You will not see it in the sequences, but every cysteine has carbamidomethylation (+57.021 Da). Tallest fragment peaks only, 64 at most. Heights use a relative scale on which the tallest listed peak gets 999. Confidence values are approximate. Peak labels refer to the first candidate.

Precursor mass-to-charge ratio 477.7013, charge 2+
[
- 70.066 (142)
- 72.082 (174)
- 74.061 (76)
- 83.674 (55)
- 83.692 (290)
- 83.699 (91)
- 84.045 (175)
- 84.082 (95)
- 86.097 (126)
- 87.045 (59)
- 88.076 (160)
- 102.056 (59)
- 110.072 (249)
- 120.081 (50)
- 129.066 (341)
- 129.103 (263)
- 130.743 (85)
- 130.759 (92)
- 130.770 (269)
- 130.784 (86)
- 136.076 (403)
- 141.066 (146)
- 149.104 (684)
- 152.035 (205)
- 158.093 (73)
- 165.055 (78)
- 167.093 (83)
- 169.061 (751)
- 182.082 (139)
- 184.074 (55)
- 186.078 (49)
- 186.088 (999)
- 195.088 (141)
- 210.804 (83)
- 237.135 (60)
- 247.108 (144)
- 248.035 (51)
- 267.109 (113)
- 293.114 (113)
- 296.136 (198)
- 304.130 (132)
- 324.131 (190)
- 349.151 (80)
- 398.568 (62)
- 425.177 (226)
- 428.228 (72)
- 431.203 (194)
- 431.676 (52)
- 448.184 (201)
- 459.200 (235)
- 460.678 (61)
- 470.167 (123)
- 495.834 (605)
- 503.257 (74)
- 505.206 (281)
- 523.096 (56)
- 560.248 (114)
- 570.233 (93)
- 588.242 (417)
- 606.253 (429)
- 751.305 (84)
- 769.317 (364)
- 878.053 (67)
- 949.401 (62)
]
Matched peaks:
74.061	imm(T)
84.045	imm(E-H2O)
102.056	imm(E)
110.072	imm(H)
136.076	imm(Y)
158.093	a2
169.061	b2-NH3
182.082	y1
186.088	b2
293.114	y2-H2O
296.136	TGH internal
324.131	GHE internal
349.151	b3
425.177	TGHE internal
448.184	y3
459.200	YTGH internal
505.206	y4
588.242	y5-H2O
606.253	y5
751.305	y6-H2O
769.317	y6
Call: GQYTGHEY
Certainty: 0.99
Molecular formula: C42H55N11O15
Calculated monoisotopic mass: 953.3879 Da
Mass error: +0.1 ppm
From protein: Microtubule organization protein AKNA (AKNA, Q7Z591)
Residues: 1217-1224
Stretches of unproven order: G1-Q2, H6-E7

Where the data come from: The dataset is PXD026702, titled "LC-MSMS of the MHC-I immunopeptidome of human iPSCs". Species sampled: Homo sapiens. Sample details: strain: Fibro-iPSC; material: cells; treatment: interferon gamma; dose: 40 ng/mL; time: 72 hours; extract: MHC class I immunoprecipitation (W6/32). Take into account that no protease digestion was applied to these peptides. Acquisition instrument: Q Exactive HF.